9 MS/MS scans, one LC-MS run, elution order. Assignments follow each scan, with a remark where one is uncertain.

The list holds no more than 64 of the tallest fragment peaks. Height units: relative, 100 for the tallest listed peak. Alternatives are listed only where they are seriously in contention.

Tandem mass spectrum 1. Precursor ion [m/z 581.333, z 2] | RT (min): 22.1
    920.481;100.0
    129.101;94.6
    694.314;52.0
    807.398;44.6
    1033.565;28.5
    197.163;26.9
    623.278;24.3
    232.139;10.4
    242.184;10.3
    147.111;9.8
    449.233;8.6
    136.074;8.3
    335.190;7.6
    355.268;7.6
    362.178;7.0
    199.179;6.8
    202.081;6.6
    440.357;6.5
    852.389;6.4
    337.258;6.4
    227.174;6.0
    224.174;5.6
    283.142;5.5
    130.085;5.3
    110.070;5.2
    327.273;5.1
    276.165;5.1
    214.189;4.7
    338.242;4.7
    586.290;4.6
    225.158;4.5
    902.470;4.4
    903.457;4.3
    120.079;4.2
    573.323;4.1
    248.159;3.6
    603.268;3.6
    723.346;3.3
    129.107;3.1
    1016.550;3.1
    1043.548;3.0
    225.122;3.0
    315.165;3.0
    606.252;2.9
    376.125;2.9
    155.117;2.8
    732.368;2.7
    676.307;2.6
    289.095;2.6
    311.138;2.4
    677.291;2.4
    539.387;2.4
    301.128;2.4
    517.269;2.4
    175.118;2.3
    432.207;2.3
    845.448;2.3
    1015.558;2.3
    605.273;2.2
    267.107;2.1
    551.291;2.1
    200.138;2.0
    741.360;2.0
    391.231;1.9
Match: KILIAC[+71.0371]NSTK
Reliability: fairly confident
Ions assigned:
  129.101 y1-H2O
  130.085 y1-NH3
  147.111 y1
  199.179 internal IL-CO
  202.081 internal NS
  214.189 a2
  224.174 b2-H2O
  225.158 b2-NH3
  227.174 internal IL
  242.184 b2
  248.159 y2
  289.095 internal C[+71.0371]N
  327.273 a3
  335.190 y3
  337.258 b3-H2O
  338.242 b3-NH3
  355.268 b3
  376.125 internal C[+71.0371]NS
  432.207 y4-NH3
  449.233 y4
  539.387 b5
  605.273 y5-H2O
  606.252 y5-NH3
  623.278 y5
  676.307 y6-H2O
  677.291 y6-NH3
  694.314 y6
  807.398 y7
  902.470 y8-H2O
  903.457 y8-NH3
  920.481 y8
  1015.558 b9
  1033.565 y9

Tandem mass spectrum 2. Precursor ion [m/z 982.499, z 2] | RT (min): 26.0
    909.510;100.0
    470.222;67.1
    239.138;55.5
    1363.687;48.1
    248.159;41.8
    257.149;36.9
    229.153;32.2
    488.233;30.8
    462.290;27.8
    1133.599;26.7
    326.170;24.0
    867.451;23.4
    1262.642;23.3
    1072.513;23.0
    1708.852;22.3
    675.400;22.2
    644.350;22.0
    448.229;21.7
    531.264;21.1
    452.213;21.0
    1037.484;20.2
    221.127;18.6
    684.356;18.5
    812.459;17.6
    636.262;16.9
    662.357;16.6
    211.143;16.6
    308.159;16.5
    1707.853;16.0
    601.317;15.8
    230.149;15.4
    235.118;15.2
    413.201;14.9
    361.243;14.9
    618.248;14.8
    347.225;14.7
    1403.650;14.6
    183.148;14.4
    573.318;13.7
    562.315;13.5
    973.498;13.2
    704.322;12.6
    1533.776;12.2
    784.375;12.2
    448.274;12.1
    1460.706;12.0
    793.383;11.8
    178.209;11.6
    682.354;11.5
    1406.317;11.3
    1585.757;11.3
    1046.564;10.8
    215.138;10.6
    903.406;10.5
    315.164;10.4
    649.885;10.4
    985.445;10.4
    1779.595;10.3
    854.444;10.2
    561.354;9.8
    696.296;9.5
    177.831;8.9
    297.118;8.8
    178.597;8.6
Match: [+42.0106]-ITSSGITESHPHNVTITK
Reliability: fairly confident
Ions assigned:
  215.138 internal IT
  229.153 a2
  230.149 y2-H2O
  235.118 internal HP
  239.138 b2-H2O
  248.159 y2
  257.149 b2
  315.164 internal NVT
  326.170 b3-H2O
  361.243 y3
  413.201 b4-H2O
  448.229 internal PHNV
  462.290 y4
  470.222 b5-H2O
  488.233 b5
  561.354 y5
  573.318 a6
  601.317 b6
  662.357 internal PHNVTI
  675.400 y6
  682.354 y12++
  684.356 b7-H2O
  793.383 b15-H2O++
  812.459 y7
  909.510 y8
  973.498 parent-H2O++
  1037.484 b10-H2O
  1046.564 y9
  1133.599 y10
  1262.642 y11
  1363.687 y12
  1403.650 b13
  1585.757 b15-H2O
  1707.853 y16
  1708.852 y16 isotope

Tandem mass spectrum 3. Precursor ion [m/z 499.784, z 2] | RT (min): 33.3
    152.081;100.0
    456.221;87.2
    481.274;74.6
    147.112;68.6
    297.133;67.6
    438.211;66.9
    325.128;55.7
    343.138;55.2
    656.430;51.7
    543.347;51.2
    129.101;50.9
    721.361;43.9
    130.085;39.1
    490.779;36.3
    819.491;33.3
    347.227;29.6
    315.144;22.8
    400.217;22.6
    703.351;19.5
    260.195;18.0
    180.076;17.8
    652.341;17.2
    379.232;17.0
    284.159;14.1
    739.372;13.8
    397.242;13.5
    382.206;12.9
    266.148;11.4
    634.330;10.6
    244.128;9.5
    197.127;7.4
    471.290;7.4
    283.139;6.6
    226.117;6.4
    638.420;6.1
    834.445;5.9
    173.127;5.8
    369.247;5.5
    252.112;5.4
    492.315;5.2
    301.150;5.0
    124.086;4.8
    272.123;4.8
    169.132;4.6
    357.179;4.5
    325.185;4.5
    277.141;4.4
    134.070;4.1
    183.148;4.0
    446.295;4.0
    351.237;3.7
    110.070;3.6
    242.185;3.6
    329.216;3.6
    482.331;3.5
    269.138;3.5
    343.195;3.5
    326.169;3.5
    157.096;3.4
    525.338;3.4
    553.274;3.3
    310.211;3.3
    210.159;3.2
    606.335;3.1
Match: [+42.0106]-HYLPVSIK
Reliability: fairly confident
Ions assigned:
  110.070 Imm-H
  129.101 y1-H2O
  130.085 y1-NH3
  147.112 y1
  152.081 a1
  169.132 internal PV-CO
  180.076 b1
  197.127 internal PV
  242.185 y2-H2O
  260.195 y2
  266.148 internal PVS-H2O
  277.141 b4++
  284.159 internal PVS
  310.211 internal LPV
  315.144 a2
  325.128 b2-H2O
  329.216 y3-H2O
  343.138 b2
  347.227 y3
  397.242 internal LPVS
  438.211 b3-H2O
  446.295 y4
  456.221 b3
  490.779 parent-H2O++
  525.338 y5-H2O
  543.347 y5
  553.274 b4
  634.330 b5-H2O
  638.420 y6-H2O
  652.341 b5
  656.430 y6
  721.361 b6-H2O
  739.372 b6
  819.491 y7
  834.445 b7-H2O

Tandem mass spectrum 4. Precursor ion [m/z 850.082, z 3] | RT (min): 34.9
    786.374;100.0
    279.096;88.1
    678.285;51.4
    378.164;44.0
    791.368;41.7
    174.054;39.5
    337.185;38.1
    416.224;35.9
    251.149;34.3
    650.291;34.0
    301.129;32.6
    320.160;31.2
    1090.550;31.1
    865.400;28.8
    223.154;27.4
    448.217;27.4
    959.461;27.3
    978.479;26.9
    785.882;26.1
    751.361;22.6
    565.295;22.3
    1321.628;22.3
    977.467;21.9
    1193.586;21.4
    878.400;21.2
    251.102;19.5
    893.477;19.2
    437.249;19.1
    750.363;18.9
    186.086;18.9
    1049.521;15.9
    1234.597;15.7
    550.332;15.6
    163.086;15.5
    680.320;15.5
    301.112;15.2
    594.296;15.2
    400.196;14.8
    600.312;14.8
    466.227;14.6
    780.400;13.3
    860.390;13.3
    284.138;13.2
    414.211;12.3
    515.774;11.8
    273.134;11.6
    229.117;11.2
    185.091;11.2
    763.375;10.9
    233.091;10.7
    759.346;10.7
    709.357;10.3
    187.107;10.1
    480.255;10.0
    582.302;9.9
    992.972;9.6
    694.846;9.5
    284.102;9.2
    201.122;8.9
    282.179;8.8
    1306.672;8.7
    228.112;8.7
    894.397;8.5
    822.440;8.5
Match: YDVYHISVLHSGQAINADVEW[+3.9949]K
Reliability: fairly confident
Ions assigned:
  186.086 internal GQ
  187.107 internal SV
  201.122 internal IS
  223.154 internal HI-CO
  229.117 internal VE
  251.102 a2
  251.149 internal HI
  273.134 internal YH-CO
  279.096 b2
  301.112 internal NAD
  301.129 internal YH
  320.160 y2-NH3
  337.185 y2
  378.164 b3
  400.196 internal VYH
  414.211 internal YHI
  437.249 internal HISV
  448.217 y3-H2O
  466.227 y3
  565.295 y4
  650.291 a5
  678.285 b5
  680.320 y5
  750.363 b13++
  751.361 y6
  763.375 a6
  785.882 b14++
  791.368 b6
  860.390 b7-H2O
  865.400 y7
  878.400 b7
  959.461 b8-H2O
  977.467 b8
  978.479 y8
  1049.521 y9
  1090.550 b9
  1234.597 y11
  1321.628 y12

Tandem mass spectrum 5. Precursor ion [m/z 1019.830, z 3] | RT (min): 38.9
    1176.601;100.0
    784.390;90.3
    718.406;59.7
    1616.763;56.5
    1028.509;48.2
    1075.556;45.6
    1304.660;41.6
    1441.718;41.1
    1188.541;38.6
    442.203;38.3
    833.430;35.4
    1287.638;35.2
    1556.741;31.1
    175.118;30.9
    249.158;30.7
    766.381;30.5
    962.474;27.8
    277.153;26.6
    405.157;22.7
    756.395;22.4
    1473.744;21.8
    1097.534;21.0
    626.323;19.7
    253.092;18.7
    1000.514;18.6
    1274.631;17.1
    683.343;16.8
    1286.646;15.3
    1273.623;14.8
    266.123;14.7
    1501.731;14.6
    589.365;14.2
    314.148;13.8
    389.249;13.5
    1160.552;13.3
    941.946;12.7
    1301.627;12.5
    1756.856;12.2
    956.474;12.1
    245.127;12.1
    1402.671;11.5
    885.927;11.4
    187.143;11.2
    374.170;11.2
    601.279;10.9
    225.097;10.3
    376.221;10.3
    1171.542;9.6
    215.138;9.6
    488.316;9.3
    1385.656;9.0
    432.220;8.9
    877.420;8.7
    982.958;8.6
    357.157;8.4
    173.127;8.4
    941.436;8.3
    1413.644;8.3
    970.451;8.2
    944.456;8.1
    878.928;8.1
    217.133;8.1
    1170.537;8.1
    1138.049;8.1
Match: [+42.0106]-RQDALGTPFC[+57.0215]ITVDHQTLEDETVTIR
Reliability: leaning
Ions assigned:
  175.118 y1
  187.143 internal IT-CO
  215.138 internal IT
  217.133 internal PF-CO
  225.097 internal DH-CO
  245.127 internal PF
  253.092 internal DH
  266.123 internal HQ
  389.249 y3
  405.157 internal PFC[+57.0215]
  432.220 b8-H2O++
  442.203 b3
  488.316 y4
  589.365 y5
  626.323 b5
  683.343 b6
  718.406 y6
  756.395 a7
  766.381 b7-H2O
  784.390 b7
  833.430 y7
  877.420 b15++
  878.928 y15++
  941.436 b16++
  941.946 b16++ isotope
  944.456 y8-H2O
  962.474 y8
  982.958 b17-H2O++
  1000.514 a9
  1028.509 b9
  1075.556 y9
  1160.552 a10
  1170.537 b20++
  1176.601 y10
  1188.541 b10
  1273.623 a11
  1274.631 a11 isotope
  1286.646 y11-H2O
  1287.638 y11-NH3
  1301.627 b11
  1304.660 y11
  1385.656 b24++
  1402.671 b12
  1441.718 y12
  1473.744 a13
  1501.731 b13
  1556.741 y13
  1616.763 b14
  1756.856 y15

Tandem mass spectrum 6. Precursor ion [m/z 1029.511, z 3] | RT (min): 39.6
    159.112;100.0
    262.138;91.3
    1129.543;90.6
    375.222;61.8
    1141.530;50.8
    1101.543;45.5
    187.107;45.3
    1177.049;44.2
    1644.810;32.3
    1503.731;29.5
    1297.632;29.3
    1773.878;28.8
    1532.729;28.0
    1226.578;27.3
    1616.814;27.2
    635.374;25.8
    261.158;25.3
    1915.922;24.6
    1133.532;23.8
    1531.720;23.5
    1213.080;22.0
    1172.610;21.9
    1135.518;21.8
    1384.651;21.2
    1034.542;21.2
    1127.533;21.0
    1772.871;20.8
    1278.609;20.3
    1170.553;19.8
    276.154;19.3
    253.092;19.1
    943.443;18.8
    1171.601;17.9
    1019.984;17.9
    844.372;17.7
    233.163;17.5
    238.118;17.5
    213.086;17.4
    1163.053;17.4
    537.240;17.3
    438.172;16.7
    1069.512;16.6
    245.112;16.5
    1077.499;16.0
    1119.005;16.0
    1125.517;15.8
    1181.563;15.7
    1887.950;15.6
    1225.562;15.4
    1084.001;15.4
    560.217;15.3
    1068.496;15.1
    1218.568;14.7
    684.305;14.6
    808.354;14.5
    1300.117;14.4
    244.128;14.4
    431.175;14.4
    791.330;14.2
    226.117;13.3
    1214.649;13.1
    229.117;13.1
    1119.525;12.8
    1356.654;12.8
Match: SVEDEVTNRVPASFLQE[+14.0157]HDNAVFILDK
Reliability: fairly confident
Ions assigned:
  159.112 a2
  187.107 b2
  229.117 internal VE
  233.163 internal FL-CO
  244.128 y2-H2O
  245.112 y2-NH3
  253.092 internal HD
  261.158 internal FL
  262.138 y2
  375.222 y3
  431.175 b4
  438.172 internal HDNA
  560.217 b5
  635.374 y5
  1034.542 y9
  1101.543 a10
  1129.543 b10
  1141.530 b20++
  1171.601 y10
  1172.610 y10 isotope
  1177.049 b21++
  1297.632 b12
  1300.117 b23++
  1356.654 b24++
  1384.651 b13
  1503.731 a14
  1531.720 b14
  1532.729 b14 isotope
  1616.814 a15
  1644.810 b15
  1772.871 b16
  1773.878 b16 isotope
  1915.922 b17

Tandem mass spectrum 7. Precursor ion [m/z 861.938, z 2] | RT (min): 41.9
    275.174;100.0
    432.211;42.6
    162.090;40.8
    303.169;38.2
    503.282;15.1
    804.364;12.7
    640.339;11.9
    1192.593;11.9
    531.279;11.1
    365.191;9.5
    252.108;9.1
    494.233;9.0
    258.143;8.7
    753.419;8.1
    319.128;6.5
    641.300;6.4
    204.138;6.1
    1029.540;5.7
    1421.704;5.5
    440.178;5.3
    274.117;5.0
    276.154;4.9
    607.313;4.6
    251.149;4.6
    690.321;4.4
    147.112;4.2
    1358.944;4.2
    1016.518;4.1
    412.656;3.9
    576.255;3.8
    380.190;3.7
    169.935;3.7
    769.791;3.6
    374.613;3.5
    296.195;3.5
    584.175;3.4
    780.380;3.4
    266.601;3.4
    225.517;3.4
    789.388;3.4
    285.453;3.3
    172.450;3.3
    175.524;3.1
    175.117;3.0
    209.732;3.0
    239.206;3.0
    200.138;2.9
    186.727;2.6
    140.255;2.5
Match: [+26.0157]-LYEVYFELHNIEK
Reliability: fairly confident
Ions assigned:
  147.112 y1
  251.149 internal LH
  252.108 internal HN
  258.143 y2-H2O
  275.174 a2
  276.154 y2
  303.169 b2
  365.191 internal LHN
  380.190 internal ELH
  432.211 b3
  440.178 internal YFE
  494.233 internal ELHN
  503.282 y4
  531.279 b4
  640.339 y5
  753.419 y6
  780.380 b12-NH3++
  1029.540 y8
  1192.593 y9

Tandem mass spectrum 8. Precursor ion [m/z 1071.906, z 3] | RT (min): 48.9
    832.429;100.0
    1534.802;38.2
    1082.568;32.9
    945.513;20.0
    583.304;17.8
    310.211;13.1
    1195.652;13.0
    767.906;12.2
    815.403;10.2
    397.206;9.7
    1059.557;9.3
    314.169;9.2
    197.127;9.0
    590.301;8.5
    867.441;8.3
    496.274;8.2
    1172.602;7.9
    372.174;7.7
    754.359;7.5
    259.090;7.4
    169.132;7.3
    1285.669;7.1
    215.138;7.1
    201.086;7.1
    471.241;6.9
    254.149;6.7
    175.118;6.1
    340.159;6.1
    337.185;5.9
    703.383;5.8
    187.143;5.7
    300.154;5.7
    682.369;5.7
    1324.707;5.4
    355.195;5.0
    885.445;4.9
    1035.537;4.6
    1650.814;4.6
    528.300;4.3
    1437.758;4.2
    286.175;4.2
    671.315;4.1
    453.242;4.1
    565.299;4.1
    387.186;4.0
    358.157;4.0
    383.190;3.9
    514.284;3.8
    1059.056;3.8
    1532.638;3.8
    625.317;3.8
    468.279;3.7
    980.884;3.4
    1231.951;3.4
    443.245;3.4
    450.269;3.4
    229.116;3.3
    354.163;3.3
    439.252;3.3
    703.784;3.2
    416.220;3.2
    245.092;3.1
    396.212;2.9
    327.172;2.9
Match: ITIAEVEELVPVGTLDPNQIHIP[+15.9949]GIM[+15.9949]VQR
Reliability: doubtful
Ions assigned:
  175.118 y1
  187.143 a2
  197.127 b2-H2O
  201.086 internal AE
  215.138 b2
  229.116 internal EV
  254.149 internal PVG
  259.090 internal EE
  286.175 internal TIA
  300.154 internal AEV
  310.211 b3-H2O
  314.169 internal IAE
  340.159 internal PNQ
  354.163 internal EEL-H2O
  355.195 internal PVGT
  358.157 internal EVE
  372.174 internal EEL
  387.186 internal GTLD
  439.252 internal ELVP
  453.242 internal PNQI
  468.279 internal PVGTL
  471.241 internal VEEL
  528.300 b5
  583.304 internal PVGTLD
  590.301 internal PNQIH
  703.383 internal PNQIHI
  767.906 y13++
  815.403 y7-NH3
  832.429 y7
  867.441 b8-H2O
  885.445 b8
  945.513 y8
  1059.056 y19++
  1059.557 y19++ isotope
  1082.568 y9
  1195.652 y10
  1285.669 y23-NH3++
  1324.707 b25-NH3++
  1437.758 y12
  1534.802 y13

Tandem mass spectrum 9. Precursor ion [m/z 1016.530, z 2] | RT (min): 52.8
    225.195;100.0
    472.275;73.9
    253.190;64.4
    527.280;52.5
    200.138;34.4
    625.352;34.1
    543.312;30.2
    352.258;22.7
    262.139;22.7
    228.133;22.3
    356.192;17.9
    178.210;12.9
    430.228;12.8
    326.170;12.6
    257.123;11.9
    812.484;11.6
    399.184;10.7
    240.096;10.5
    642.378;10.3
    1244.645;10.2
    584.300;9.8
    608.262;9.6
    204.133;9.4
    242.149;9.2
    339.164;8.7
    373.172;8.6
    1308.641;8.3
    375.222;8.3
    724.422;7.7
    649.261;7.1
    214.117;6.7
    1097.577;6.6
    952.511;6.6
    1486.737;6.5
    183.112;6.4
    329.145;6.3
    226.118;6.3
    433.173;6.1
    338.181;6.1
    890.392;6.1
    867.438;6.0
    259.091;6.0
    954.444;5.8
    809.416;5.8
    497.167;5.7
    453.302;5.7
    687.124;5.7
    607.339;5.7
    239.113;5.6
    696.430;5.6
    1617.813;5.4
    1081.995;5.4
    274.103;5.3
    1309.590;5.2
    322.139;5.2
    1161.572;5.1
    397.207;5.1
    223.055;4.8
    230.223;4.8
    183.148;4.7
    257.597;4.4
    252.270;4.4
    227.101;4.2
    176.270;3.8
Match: [+26.0157]-LIVTDGVFSM[+15.9949]DGLVAPLDK
Reliability: fairly confident
Ions assigned:
  225.195 a2
  253.190 b2
  262.139 y2
  274.103 internal TDG
  326.170 internal PLD
  352.258 b3
  373.172 internal VTDG
  375.222 y3
  397.207 internal APLD
  433.173 internal M[+15.9949]DGL
  453.302 b4
  472.275 y4
  497.167 internal FSM[+15.9949]D
  543.312 y5
  607.339 b6-H2O
  625.352 b6
  642.378 y6
  696.430 a7
  724.422 b7
  812.484 y8
  1097.577 y11-CH4SO
  1161.572 y11
  1244.645 y12-CH4SO
  1308.641 y12

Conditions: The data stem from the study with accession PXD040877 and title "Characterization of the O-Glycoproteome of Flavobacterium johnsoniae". This sample is of Flavobacterium johnsoniae UW101 origin. Sample conditions: strain: UW101; material: soluble fraction; extract: SDS-PAGE gel bands, trypsin digest. The peptides result from digestion with trypsin. The spectra were recorded on Orbitrap Fusion Lumos.